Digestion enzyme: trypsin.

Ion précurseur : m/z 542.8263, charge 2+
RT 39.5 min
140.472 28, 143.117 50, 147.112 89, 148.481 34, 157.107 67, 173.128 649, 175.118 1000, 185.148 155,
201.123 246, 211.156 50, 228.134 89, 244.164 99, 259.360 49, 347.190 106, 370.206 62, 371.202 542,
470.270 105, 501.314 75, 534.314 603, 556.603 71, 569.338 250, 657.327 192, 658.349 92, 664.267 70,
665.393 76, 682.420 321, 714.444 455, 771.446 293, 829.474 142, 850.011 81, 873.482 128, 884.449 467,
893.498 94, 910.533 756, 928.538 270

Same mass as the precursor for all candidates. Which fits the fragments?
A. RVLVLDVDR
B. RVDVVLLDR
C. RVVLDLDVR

(B)
Matched b and y ions per candidate: 4 for A, 9 for B and 4 for C.

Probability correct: 99%
Interpreted peaks:
| m/z | ion |
|---|---|
| 175.118 | y1 |
| 714.444 | y6 |
| 829.474 | y7 |
| 928.538 | y8 |
| 371.202 | b3 |
| 470.270 | b4 |
| 569.338 | b5 |
| 682.420 | b6 |
| 910.533 | b8 |
| 157.107 | y1-H2O |
| 665.393 | b6-NH3 |
| 893.498 | b8-NH3 |
| 534.314 | p-NH3 2+ |